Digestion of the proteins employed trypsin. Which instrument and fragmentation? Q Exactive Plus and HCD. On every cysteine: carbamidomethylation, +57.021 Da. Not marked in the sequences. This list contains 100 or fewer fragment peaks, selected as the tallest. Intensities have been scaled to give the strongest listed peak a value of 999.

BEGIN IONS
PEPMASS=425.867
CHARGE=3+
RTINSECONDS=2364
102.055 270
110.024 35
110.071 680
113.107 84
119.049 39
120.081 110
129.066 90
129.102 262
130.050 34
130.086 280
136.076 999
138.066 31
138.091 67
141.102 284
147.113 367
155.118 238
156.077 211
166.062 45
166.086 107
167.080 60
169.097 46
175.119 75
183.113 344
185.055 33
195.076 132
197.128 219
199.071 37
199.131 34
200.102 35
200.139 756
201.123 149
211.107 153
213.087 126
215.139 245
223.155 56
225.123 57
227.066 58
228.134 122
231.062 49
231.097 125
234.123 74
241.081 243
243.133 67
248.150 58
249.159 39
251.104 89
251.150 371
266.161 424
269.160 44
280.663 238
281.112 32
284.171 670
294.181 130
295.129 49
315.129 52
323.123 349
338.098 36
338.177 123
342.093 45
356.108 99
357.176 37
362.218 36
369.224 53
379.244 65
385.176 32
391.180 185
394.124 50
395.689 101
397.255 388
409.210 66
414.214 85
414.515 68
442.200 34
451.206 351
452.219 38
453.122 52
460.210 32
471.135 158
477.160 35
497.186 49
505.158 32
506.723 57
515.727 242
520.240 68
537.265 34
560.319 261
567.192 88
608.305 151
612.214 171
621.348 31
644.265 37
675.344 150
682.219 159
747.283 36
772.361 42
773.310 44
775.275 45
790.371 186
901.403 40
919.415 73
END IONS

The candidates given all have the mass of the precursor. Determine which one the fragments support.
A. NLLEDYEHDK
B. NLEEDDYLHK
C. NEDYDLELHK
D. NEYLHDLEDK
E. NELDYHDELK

NLEEDDYLHK, option B. Matches (b and y ions) = 3 for A, 14 for B, 4 for C, 3 for D and 4 for E.

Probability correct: 0.99
Explained peaks: 102.06 imm. E, 110.07 imm. H, 129.10 y1-H2O, 130.09 y1-NH3, 136.08 imm. Y, 147.11 y1, 199.13 y3²⁺, 200.14 a2, 211.11 b2-NH3, 215.14 internal LE-CO, 223.16 internal LH-CO, 225.12 internal LE-H2O, 228.13 b2, 231.06 internal DD, 243.13 internal LE, 251.15 internal LH, 266.16 y2-H2O, 280.66 y4²⁺, 284.17 y2, 338.18 y5²⁺, 357.18 b3, 379.24 y3-H2O, 394.12 internal DDY, 395.69 y6²⁺, 397.26 y3, 414.21 internal YLH, 451.21 y7-H2O²⁺, 460.21 y7²⁺, 515.73 y8-H2O²⁺, 560.32 y4, 675.34 y5, 772.36 y6-H2O, 790.37 y6, 901.40 y7-H2O, 919.42 y7